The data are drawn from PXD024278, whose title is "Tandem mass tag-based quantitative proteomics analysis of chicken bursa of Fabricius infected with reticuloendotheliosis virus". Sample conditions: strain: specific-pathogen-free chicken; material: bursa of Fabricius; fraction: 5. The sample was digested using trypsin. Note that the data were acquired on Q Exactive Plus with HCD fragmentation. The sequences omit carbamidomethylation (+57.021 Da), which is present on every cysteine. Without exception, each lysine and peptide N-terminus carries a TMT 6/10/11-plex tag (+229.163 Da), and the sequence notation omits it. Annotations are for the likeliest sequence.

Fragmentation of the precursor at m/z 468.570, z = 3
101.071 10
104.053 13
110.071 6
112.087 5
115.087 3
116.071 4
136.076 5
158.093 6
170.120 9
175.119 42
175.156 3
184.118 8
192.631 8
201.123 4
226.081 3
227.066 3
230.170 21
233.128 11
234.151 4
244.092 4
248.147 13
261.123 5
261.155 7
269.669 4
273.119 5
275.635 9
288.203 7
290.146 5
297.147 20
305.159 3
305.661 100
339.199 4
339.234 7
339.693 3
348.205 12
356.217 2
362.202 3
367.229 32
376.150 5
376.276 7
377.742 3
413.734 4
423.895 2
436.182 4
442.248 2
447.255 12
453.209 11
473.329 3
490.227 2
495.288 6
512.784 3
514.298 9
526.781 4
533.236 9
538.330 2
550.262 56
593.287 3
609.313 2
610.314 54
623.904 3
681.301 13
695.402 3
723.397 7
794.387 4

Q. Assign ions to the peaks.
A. {"y1": 175.12, "y2": 290.15, "y3": 453.21, "y4": 550.26, "y4²⁺": 275.64, "y5": 681.30, "y6": 794.39, "b1": 367.23, "b1²⁺": 184.12, "b2": 495.29, "b2²⁺": 248.15, "b3": 610.31, "b3²⁺": 305.66, "b4": 723.40, "b4²⁺": 362.20, "y1-NH3": 158.09, "y2-NH3": 273.12, "y3-NH3": 436.18, "y4-NH3": 533.24, "b3-NH3": 593.29, "b3-NH3²⁺": 297.15, "a1": 339.23, "a4": 695.40, "PY-CO internal": 233.13, "QD internal": 244.09, "PY internal": 261.12, "PYD internal": 376.15, "imm(Q)": 101.07, "imm(M)": 104.05, "imm(H)": 110.07, "imm(R-NH3)": 112.09, "imm(Y)": 136.08, "intact tag": 230.17}

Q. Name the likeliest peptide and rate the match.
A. HQDIMPYDR, firm

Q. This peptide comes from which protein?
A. Tyrosine-protein phosphatase non-receptor type 23 (PTPN23, A0A8V1ADX0), residues 821 to 829.

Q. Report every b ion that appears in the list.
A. b1, b2, b3 and b4.

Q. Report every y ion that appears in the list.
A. y1, y2, y3, y4, y5 and y6.